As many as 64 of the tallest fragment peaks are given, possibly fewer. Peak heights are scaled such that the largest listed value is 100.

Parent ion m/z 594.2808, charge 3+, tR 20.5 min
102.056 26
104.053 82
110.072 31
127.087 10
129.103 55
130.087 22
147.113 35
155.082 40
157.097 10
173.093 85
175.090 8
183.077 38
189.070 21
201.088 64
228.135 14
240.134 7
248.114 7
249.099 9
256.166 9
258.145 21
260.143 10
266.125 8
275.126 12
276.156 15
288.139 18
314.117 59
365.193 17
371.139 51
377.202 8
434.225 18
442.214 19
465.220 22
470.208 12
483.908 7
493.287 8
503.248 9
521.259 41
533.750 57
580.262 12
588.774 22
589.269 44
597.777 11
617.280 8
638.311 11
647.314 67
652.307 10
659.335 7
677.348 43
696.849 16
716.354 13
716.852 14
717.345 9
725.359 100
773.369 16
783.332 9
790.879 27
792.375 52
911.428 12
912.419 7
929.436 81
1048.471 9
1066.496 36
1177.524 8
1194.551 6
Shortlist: {"EAMGVVQHHDGVSGTEK": 0.99}
Modified residues: none
Calculated monoisotopic mass: 1779.8210 Da
Cleavages seen: 14 of 16
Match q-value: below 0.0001
Protein: alpha-mannosidase (DPMN_035724, A0A9D4M9P2)
Order taken from the database: E1-A2, G11-V12
Peak assignments:
- a1, 102.056
- imm(M), 104.053
- imm(H), 110.072
- y1-H2O, 129.103
- y1-NH3, 130.087
- y1, 147.113
- int. GV, 157.097
- a2, 173.093
- b2-H2O, 183.077
- int. MG, 189.070
- b2, 201.088
- int. VQ, 228.135
- int. GVV, 256.166
- y2-H2O, 258.145
- int. QH, 266.125
- int. HH, 275.126
- y2, 276.156
- int. MGV, 288.139
- b3-H2O, 314.117
- int. VQH, 365.193
- b4-H2O, 371.139
- y3, 377.202
- y4, 434.225
- y9^2+, 465.220
- b5-H2O, 470.208
- y14^3+, 483.908
- y5-H2O, 503.248
- y5, 521.259
- y10^2+, 533.750
- y11-H2O^2+, 588.774
- y11-NH3^2+, 589.269
- y11^2+, 597.777
- y12-H2O^2+, 638.311
- y12^2+, 647.314
- y7-H2O, 659.335
- y7, 677.348
- y13^2+, 696.849
- y14-H2O^2+, 716.354
- y14-NH3^2+, 716.852
- y14^2+, 725.359
- y15^2+, 790.879
- y8, 792.375
- y9-H2O, 911.428
- y9, 929.436
- y10, 1066.496
- y11-NH3, 1177.524
- y11, 1194.551

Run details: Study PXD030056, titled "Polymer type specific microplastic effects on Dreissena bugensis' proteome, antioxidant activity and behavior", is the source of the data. The biological material was derived from Dreissena rostriformis bugensis. Conditions of this sample: material: digestive gland. The enzyme used for digestion was trypsin. Instrument used: Q Exactive HF-X.